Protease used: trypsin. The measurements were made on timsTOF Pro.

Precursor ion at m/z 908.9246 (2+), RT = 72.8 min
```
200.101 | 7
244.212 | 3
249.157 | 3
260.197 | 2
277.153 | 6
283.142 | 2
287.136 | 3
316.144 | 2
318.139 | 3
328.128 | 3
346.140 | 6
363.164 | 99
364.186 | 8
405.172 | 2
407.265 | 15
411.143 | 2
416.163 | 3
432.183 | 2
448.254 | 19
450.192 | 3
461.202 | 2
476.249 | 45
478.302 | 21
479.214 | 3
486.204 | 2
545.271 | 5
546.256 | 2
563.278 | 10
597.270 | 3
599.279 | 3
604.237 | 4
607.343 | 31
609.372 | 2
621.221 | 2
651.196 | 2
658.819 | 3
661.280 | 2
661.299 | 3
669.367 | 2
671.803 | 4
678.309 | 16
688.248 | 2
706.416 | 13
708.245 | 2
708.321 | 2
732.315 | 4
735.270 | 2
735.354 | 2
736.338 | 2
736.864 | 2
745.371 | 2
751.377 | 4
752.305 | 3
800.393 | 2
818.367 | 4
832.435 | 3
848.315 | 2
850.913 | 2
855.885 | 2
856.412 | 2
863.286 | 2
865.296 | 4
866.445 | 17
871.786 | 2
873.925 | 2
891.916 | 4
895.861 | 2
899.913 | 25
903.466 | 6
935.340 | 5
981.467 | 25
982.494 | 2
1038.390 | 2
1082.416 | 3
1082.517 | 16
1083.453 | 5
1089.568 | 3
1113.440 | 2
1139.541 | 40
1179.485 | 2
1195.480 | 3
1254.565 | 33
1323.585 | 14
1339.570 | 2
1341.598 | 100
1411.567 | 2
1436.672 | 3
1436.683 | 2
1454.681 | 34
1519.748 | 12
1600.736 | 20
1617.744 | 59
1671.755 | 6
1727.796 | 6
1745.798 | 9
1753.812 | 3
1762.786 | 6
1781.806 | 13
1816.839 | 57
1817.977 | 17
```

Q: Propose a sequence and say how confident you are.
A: AQYISDGTDC[Carbamidomethyl]VEAFLK [0.99]

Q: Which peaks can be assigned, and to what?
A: y(2)+ = 260.197 | y(3)+ = 407.265 | y(4)+ = 478.302 | y(5)+ = 607.343 | y(6)+ = 706.416 | y(7)+ = 866.445 | y(8)+ = 981.467 | y(9)+ = 1082.517 | y(10)+ = 1139.541 | y(11)+ = 1254.565 | y(12)+ = 1341.598 | y(13)+ = 1454.681 | y(14)+ = 1617.744 | y(15)+ = 1745.798 | b(2)+ = 200.101 | b(3)+ = 363.164 | b(4)+ = 476.249 | b(5)+ = 563.278 | b(6)+ = 678.309 | y(12)-H2O+ = 1323.585 | y(13)-H2O+ = 1436.672 | y(14)-NH3+ = 1600.736 | y(15)-H2O+ = 1727.796 | b(3)-NH3+ = 346.140 | b(5)-H2O+ = 545.271 | b(5)-NH3+ = 546.256 | b(6)-NH3+ = 661.280 | b(8)-H2O+ = 818.367 | a(4)+ = 448.254 | precursor-H2O++ = 899.913 | precursor+ = 1816.839 | int(YI-CO) = 249.157 | int(YI) = 277.153 | int(YIS) = 364.186 | int(YISD) = 479.214

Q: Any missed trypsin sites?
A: None present.

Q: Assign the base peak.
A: m/z 1341.598, ion y(12)+, the last 12 residues (SDGTDCVEAFLK), charge 1+.

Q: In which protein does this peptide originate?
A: Complement C3 (GSONMT00020946001, A0A060XVF4, Oncorhynchus mykiss), residues 705 to 720 (other genes whose proteins hold it: 2).